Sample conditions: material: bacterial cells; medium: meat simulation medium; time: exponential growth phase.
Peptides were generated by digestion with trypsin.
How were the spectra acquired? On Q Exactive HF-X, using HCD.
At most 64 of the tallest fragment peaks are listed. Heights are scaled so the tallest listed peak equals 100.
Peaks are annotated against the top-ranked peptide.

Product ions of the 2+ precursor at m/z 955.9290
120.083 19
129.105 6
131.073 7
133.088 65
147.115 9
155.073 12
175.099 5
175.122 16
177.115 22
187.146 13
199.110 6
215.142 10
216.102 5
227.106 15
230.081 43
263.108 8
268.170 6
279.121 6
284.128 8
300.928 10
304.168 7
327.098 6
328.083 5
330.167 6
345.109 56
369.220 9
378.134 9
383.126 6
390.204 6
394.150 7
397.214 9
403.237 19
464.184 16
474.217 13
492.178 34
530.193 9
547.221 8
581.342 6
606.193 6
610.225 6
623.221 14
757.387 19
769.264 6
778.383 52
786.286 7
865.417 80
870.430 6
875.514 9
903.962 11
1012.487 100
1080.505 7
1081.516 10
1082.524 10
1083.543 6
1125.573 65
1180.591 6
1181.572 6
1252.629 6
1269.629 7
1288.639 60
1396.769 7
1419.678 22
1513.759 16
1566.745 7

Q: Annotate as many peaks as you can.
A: y8 (1012.487) | y7 (865.417) | y9 (1125.573) | y10 (1288.639) | b3 (345.109) | y6 (778.383) | b2 (230.081) | b4 (492.178) | y11 (1419.678) | y3 (403.237) | imm. F (120.083) | y1 (175.122) | a4 (464.184) | b5 (623.221) | DDF internal (378.134) | DF internal (263.108) | b6 (786.286) | y12 (1566.745) | y2 (304.168) | DFM internal (394.150) | b6-NH3 (769.264) | FM internal (279.121) | b3-H2O (327.098) | b5-NH3 (606.193) | b3-NH3 (328.083)

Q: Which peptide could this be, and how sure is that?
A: NDDFMYLFSPYDVER, near certain, 99%

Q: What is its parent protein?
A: Ribonucleoside-diphosphate reductase (CNY62_10775, A0A1D2L5W9, Brochothrix thermosphacta), residues 303 to 317 (other genes whose proteins hold it: 1).

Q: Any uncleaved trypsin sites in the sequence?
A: None.

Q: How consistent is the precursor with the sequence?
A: The calculated m/z is 955.9169, so the error is +12.6 ppm.